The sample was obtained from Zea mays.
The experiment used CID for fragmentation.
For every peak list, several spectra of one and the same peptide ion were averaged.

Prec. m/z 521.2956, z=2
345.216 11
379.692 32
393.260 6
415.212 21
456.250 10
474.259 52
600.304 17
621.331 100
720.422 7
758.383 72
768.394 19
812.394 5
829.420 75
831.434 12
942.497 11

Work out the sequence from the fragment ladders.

Precursor (2+) at m/z 521.2956: neutral mass 1040.577 Da.

y series, C-terminal residue first, counted from water plus a proton (19.018):
y? 345.216: +326.198 = a gap (residues unknown)
y? 474.259: +129.043 = E
y? 621.331: +147.072 = F
y? 758.383: +137.052 = H
y? 829.420: +71.037 = A
y? 942.497: +113.077 = L/I
From: last y ion; to: whole peptide (MH+); difference: 99.09 = V

Sequence with mass gaps: VLAHFE[326.198]. Each L may be isoleucine.

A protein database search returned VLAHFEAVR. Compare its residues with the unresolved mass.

AVR weighs 326.207, for the gap of 326.198.
Total: 1040.577 Da calculated, 1040.577 Da from the precursor.

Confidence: 0.99
Ions assigned:
345.216  y3
474.259  y4
621.331  y5
758.383  y6
379.692  y6^2
829.420  y7
415.212  y7^2
942.497  y8
768.394  b7
456.250  y4-18
812.394  y7-17